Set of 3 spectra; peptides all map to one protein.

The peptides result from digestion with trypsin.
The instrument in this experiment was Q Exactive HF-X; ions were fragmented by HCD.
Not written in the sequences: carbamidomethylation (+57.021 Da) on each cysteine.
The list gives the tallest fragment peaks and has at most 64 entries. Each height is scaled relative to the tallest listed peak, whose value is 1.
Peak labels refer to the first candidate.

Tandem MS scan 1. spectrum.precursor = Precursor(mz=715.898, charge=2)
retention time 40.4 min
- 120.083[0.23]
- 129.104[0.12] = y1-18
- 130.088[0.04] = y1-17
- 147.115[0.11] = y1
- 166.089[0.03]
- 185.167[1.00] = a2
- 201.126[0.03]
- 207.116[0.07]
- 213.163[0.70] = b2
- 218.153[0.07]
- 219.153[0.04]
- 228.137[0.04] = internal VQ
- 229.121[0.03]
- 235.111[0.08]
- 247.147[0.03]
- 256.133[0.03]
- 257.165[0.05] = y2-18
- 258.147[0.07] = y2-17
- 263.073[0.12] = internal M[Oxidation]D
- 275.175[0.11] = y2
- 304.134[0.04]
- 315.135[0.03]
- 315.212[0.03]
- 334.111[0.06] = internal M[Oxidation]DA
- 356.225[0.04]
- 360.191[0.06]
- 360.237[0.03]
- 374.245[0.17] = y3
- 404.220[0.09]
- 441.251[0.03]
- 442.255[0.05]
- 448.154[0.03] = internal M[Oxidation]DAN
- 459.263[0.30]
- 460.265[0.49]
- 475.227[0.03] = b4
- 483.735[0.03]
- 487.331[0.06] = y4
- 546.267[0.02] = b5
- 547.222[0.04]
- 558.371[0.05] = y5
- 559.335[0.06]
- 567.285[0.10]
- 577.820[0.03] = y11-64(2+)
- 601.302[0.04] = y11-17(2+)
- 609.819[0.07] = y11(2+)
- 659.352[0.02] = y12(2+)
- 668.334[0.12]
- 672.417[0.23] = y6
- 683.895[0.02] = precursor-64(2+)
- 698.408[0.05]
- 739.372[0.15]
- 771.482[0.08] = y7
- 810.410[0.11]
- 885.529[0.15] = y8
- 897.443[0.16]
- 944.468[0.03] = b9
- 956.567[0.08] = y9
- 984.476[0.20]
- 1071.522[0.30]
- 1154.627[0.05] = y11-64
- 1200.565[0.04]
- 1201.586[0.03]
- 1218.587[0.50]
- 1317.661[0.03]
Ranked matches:
1. LVM[Oxidation]DANVNAIVQK (very high, 99%)
Another precursor seems to contribute: IVFSSSAATYGEAK [z=2] - y2 (218.153), y4 (404.220), y5 (567.285), y6 (668.334), y7 (739.372), y8 (810.410), y9 (897.443), y10 (984.476), y12 (1218.587)

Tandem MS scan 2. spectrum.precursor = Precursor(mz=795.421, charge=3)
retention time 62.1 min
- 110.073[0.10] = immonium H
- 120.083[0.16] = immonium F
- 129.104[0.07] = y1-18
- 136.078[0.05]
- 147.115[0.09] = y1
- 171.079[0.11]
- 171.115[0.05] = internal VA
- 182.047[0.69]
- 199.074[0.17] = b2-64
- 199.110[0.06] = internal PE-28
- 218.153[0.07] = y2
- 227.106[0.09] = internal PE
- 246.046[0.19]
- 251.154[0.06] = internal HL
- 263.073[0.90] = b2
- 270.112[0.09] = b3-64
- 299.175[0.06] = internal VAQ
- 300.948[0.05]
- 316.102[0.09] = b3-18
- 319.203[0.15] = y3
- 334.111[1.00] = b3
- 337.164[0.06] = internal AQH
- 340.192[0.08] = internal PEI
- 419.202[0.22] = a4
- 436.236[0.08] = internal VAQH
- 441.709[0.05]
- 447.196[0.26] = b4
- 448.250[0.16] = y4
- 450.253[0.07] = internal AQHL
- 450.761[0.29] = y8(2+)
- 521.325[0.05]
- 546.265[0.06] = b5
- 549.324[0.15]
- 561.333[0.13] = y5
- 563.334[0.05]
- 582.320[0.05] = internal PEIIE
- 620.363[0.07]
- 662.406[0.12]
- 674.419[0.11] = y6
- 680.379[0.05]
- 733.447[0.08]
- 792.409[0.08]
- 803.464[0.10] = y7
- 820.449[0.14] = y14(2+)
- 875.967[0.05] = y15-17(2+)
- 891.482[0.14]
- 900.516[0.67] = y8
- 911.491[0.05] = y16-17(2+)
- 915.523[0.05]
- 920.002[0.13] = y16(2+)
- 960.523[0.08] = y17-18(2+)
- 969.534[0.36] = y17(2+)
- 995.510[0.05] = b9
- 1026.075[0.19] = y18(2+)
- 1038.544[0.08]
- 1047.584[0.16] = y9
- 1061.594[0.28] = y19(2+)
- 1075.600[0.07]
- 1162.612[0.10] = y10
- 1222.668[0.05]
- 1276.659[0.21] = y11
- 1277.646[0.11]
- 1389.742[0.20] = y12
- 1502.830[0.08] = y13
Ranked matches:
1. DM[Oxidation]AIVAQHLLNDFPEIIETAK (very high, 99%)

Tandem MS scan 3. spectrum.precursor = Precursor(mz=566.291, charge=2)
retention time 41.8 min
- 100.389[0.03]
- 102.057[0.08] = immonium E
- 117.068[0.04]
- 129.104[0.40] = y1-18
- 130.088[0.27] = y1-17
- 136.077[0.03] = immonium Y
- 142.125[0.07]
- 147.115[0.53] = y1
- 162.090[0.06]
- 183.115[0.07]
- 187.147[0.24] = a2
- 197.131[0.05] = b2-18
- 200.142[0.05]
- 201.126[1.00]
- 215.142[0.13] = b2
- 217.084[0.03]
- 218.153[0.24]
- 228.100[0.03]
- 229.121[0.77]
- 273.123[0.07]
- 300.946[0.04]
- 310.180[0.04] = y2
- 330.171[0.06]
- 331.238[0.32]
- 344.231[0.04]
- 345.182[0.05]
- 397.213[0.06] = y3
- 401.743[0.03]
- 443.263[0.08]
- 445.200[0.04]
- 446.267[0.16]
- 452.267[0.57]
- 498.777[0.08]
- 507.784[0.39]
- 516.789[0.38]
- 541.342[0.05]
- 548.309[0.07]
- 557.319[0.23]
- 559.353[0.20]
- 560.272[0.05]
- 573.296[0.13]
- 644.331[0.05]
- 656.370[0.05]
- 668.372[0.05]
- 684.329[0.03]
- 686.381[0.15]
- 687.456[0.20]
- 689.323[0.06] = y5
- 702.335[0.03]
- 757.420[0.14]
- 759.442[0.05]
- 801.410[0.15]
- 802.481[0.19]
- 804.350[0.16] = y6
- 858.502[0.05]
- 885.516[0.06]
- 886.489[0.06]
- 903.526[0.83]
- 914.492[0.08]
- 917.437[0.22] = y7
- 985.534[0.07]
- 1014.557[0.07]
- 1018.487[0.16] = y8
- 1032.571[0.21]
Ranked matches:
1. ITIDEYSYK (very high, 99%)

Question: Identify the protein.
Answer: serine-type D-Ala-D-Ala carboxypeptidase (CKN69_02330, A0A2R8A463, Carnobacterium divergens).

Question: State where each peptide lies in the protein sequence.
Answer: ITIDEYSYK (93-101), DMAIVAQHLLNDFPEIIETAK (202-222), LVMDANVNAIVQK (343-355).

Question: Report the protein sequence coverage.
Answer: Of 441 residues, they cover 43 (10%).